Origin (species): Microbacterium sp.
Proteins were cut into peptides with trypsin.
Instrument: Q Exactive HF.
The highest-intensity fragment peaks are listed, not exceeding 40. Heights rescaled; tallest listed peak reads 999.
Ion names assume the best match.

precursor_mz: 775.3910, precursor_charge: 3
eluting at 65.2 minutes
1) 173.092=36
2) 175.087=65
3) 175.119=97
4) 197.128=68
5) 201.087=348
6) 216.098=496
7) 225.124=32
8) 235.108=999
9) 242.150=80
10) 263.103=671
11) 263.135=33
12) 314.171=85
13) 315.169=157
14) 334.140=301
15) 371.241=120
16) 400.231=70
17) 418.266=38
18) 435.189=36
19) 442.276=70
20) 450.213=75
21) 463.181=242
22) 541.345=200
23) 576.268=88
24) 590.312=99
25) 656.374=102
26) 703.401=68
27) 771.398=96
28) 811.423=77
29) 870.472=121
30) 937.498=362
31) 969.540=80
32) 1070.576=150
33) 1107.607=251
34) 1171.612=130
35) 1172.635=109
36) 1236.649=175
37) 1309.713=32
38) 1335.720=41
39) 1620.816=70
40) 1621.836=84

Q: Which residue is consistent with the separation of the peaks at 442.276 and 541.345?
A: The residue matching the gap of 99.069 is valine (V), residue mass 99.068.

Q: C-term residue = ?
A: Arginine, R.

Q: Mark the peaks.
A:
m/z 175.119: y1
m/z 371.241: y3
m/z 442.276: y4
m/z 541.345: y5
m/z 656.374: y6
m/z 771.398: y7
m/z 870.472: y8
m/z 969.540: y9
m/z 1070.576: y10
m/z 1620.816: y16
m/z 263.103: b2
m/z 334.140: b3
m/z 463.181: b4
m/z 576.268: b5
m/z 235.108: a2
m/z 435.189: a4
m/z 173.092: internal-AE-CO
m/z 197.128: internal-PV
m/z 201.087: internal-AE
m/z 242.150: internal-LQ
m/z 314.171: internal-AEL

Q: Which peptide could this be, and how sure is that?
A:
  DFAELQPGTGHTTVVDDVAPVR (almost certain, 99%)
Likely interfering peptide: TNVEGIYAIGDVTAK (2+, m/z 775.91): b2 216.098, b3 315.169, y4 418.266, y6 590.312, y7 703.401, y9 937.498, y11 1107.607, y12 1236.649, y13 1335.720